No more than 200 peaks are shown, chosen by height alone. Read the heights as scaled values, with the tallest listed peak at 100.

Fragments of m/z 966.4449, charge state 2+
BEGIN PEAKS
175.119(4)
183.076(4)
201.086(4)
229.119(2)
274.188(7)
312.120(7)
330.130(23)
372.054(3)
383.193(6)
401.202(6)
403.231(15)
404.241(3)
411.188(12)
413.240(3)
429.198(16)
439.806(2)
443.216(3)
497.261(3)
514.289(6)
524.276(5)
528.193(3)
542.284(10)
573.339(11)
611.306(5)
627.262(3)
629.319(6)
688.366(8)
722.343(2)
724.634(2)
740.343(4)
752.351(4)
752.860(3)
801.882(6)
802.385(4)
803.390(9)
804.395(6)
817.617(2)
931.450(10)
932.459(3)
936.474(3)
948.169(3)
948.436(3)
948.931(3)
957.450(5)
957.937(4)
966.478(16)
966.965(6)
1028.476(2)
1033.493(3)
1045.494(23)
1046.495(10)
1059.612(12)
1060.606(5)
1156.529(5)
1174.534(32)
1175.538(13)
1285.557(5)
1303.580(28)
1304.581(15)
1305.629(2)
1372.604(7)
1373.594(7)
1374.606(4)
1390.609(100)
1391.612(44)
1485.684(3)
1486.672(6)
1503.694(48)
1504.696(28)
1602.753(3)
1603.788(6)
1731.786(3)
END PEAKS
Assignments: y12 1390.609 | y13 1503.694 | y12 isotope 1391.612 | y10 1174.534 | y11 1303.580 | y13 isotope 1504.696 | b3 330.130 | y9 1045.494 | b4 429.198 | y3 403.231 | y11 isotope 1304.581 | y10 isotope 1175.538 | b4-H2O 411.188 | y5 573.339 | y9 isotope 1046.495 | b5 542.284 | y8 931.450 | y7 803.390 | y6 688.366 | y2 274.188 | y12-NH3 1373.594 | b3-H2O 312.120 | y12-H2O 1372.604 | a5 514.289 | y13-NH3 1486.672 | y14 2+ 801.882 | y7 isotope 804.395 | a4 401.202 | b6 629.319 | b6-H2O 611.306 | precursor-H2O 2+ 957.450 | y11-H2O 1285.557 | y10-H2O 1156.529 | b5-H2O 524.276 | y13 2+ 752.351 | y14 2+ isotope 802.385 | b2 201.086 | b2-H2O 183.076 | precursor-NH3 2+ 957.937 | y1 175.119 | y12-NH3 isotope 1374.606 | b7-H2O 740.343 | y8 isotope 932.459 | y14 1602.753 | y13-H2O 1485.684 | internal-AEVL 413.240 | y9-NH3 1028.476 | internal-EV 229.119
Suggested sequence: EAEVLSEENQDDGIEVR
Assignment confidence: very high
Error: -0.2 ppm; Explained intensity: 86%; Bonds covered: 14 of 16; Protein's organism: Ferrimicrobium acidiphilum; Order taken from the database: E1-A2, G13-I14

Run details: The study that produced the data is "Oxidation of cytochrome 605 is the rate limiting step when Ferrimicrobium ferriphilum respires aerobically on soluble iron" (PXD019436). In terms of species, the sample is from Ferrimicrobium acidiphilum DSM 19497. Sample conditions: strain: DSM 19497; material: cells. Protein cleavage by trypsin. Instrument and fragmentation method: Orbitrap Fusion, HCD.